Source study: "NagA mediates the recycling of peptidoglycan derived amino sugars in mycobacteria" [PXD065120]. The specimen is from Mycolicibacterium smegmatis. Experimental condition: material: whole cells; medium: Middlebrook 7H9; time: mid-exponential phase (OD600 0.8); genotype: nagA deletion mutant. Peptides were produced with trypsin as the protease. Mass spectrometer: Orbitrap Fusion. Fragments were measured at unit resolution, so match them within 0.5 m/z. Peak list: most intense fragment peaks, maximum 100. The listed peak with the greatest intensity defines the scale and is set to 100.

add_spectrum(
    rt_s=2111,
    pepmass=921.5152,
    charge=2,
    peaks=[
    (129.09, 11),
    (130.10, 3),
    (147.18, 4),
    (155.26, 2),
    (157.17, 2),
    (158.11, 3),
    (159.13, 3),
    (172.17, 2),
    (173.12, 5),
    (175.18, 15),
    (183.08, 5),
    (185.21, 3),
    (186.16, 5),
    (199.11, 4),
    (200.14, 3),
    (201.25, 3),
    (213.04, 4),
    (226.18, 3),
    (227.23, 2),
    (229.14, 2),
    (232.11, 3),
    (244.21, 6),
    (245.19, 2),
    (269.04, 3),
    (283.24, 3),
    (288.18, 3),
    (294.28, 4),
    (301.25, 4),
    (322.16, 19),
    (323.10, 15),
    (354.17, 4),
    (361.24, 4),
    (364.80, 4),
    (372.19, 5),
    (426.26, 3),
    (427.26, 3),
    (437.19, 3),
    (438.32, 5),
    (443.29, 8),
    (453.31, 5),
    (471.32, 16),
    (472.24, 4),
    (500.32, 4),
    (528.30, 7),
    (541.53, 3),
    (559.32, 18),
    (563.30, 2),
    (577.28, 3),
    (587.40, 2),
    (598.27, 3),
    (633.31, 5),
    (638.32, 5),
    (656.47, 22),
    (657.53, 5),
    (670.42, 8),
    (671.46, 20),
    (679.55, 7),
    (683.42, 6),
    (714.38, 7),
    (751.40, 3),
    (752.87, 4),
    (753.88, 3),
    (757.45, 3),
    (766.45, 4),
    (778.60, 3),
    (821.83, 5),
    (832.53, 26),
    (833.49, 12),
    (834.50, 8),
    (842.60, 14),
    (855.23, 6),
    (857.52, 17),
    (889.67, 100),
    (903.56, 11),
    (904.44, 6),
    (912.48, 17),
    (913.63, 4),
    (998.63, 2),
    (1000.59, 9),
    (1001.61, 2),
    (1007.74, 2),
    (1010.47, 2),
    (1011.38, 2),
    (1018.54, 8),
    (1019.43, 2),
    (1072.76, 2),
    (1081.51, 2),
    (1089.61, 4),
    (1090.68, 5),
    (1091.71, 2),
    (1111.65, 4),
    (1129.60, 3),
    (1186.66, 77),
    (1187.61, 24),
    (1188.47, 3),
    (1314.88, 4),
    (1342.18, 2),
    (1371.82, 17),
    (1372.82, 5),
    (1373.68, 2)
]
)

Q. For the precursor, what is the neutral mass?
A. A neutral mass of 1841.016 Da follows from (m/z − 1.00728) × 2.

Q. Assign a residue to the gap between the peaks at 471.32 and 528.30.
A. The residue matching the gap of 56.98 is glycine (G), residue mass 57.02.

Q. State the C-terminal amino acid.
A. It is arginine (R).

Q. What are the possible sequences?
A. KATAVGKPAPEGFLAAASR (near certain, 99%)

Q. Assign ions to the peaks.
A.
  157.17 y1-H2O
  158.11 y1-NH3
  172.17 a2
  175.18 y1
  183.08 b2-NH3
  244.21 y2-H2O
  283.24 b3-H2O
  301.25 b3
  354.17 b4-H2O
  372.19 b4
  443.29 a5
  453.31 b5-H2O
  471.32 b5
  472.24 b5+i
  500.32 a6
  528.30 b6
  656.47 b7
  657.53 b7+i
  857.52 y18(2+)
  903.56 b10-H2O or y9-H2O
  912.48 precursor-H2O(2+)
  1000.59 y10-H2O
  1018.54 y10
  1019.43 y10+i
  1090.68 b12-NH3
  1091.71 b12-NH3+i
  1186.66 y12
  1187.61 y12+i
  1371.82 y14
  1372.82 y14+i

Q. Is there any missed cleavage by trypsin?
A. No cut occurred after K1, so the count is 1.

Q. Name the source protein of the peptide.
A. HAD-superfamily hydrolase, subfamily IIA (MSMEI_0846, I7G2K2), residues 183 to 201.

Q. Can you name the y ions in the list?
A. y1, y10, y12, y14 and y18.

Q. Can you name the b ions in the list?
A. b3, b4, b5, b6 and b7.